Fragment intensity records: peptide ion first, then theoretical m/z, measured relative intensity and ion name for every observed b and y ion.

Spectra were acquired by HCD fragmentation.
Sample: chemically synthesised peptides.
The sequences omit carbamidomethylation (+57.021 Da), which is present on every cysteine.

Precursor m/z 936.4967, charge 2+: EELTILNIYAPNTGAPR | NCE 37
175.119 = 0.25 y1
259.092 = 0.40 b2
272.172 = 0.22 y2
372.177 = 0.28 b3
473.224 = 0.23 b4
501.278 = 0.07 y5
712.374 = 0.67 y7
783.411 = 0.52 y8
946.474 = 1.00 y9
1059.558 = 0.27 y10
1173.601 = 0.70 y11
1286.685 = 0.71 y12
1399.769 = 0.13 y13
1500.817 = 0.08 y14

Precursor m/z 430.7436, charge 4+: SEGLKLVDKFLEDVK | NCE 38
147.113 = 0.89 y1
217.082 = 0.36 b2
246.181 = 1.00 y2
274.103 = 0.20 b3
361.208 = 0.19 y3
490.251 = 0.29 y4
603.335 = 0.51 y5
603.342 = 0.51 y10(2+)
750.403 = 0.28 y6
878.498 = 0.05 y7
993.525 = 0.10 y8

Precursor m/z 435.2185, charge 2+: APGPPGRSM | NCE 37
150.058 = 0.01 y1
169.097 = 0.11 b2
226.119 = 0.03 b3
237.090 = 0.01 y2
274.136 = 0.08 y5(2+)
322.663 = 0.41 y6(2+)
351.174 = 0.01 y7(2+)
393.191 = 0.01 y3
399.700 = 0.08 y8(2+)
450.213 = 0.07 y4
547.266 = 0.96 y5
644.318 = 0.30 y6
701.340 = 1.00 y7
798.393 = 0.06 y8

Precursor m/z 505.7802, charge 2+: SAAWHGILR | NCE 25
159.076 = 0.27 b2
175.119 = 0.13 y1
230.114 = 0.22 b3
288.203 = 0.08 y2
298.187 = 0.35 y5(2+)
391.227 = 0.60 y6(2+)
401.287 = 0.05 y3
416.193 = 0.13 b4
426.746 = 1.00 y7(2+)
458.309 = 0.76 y4
462.264 = 0.22 y8(2+)
553.252 = 0.23 b5
595.367 = 0.90 y5
610.273 = 0.03 b6
723.357 = 0.04 b7
781.447 = 0.25 y6
836.441 = 0.06 b8
852.484 = 0.17 y7
923.521 = 0.01 y8

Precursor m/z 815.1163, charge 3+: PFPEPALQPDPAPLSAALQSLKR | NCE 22
175.119 = 0.06 y1
245.128 = 0.68 b2
408.259 = 0.07 y7(2+)
471.224 = 0.68 b4
487.293 = 0.06 y9(2+)
592.362 = 0.47 y11(2+)
639.314 = 0.09 b6
676.406 = 0.56 y13(2+)
752.398 = 0.31 b7
782.446 = 0.89 y15(2+)
846.476 = 0.33 y16(2+)
880.456 = 0.43 b8
903.018 = 0.13 y17(2+)
973.579 = 0.09 y9
987.063 = 1.00 y19(2+)
1092.536 = 0.16 b10
1100.110 = 0.68 y21(2+)
1183.716 = 0.12 y11
1260.626 = 0.19 b12

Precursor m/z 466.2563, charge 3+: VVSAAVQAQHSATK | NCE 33
147.113 = 0.44 y1
199.144 = 1.00 b2
248.160 = 0.34 y2
272.148 = 0.02 y5(2+)
286.176 = 0.10 b3
319.198 = 0.16 y3
357.213 = 0.06 b4
371.696 = 0.03 y7(2+)
406.230 = 0.40 y4
428.250 = 0.04 b5
435.725 = 0.27 y8(2+)
485.259 = 0.73 y9(2+)
520.778 = 0.63 y10(2+)
543.289 = 0.54 y5
556.296 = 0.29 y11(2+)
599.812 = 0.84 y12(2+)
649.347 = 0.11 y13(2+)
671.347 = 0.24 y6
742.384 = 0.97 y7
870.443 = 0.78 y8
969.511 = 0.35 y9
1040.548 = 0.18 y10
1111.585 = 0.02 y11

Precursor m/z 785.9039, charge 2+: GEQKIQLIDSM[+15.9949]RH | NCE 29
156.077 = 0.18 y1
187.071 = 0.27 b2
312.178 = 0.08 y2
315.130 = 0.60 b3
443.225 = 0.30 b4
444.224 = 0.02 y7(2+)
459.213 = 0.03 y3
508.253 = 0.02 y8(2+)
546.245 = 0.50 y4
556.309 = 1.00 b5
564.795 = 0.03 y9(2+)
628.843 = 0.31 y10(2+)
661.272 = 0.49 y5
684.367 = 0.56 b6
692.872 = 0.32 y11(2+)
708.369 = 0.20 b12(2+)
757.393 = 0.04 y12(2+)
774.356 = 0.49 y6
797.452 = 0.25 b7
887.440 = 0.46 y7
910.536 = 0.19 b8
1015.499 = 0.87 y8
1025.563 = 0.20 b9
1128.583 = 0.66 y9
1256.678 = 0.13 y10
1415.731 = 0.06 b12

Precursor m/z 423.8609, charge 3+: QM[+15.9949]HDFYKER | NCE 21
175.119 = 0.18 y1
216.632 = 0.07 y3(2+)
298.164 = 0.08 y4(2+)
304.162 = 0.21 y2
371.698 = 1.00 y5(2+)
429.211 = 0.29 y6(2+)
432.257 = 0.30 y3
497.741 = 0.90 y7(2+)
528.187 = 0.05 b4
571.258 = 0.29 y8(2+)
595.320 = 0.27 y4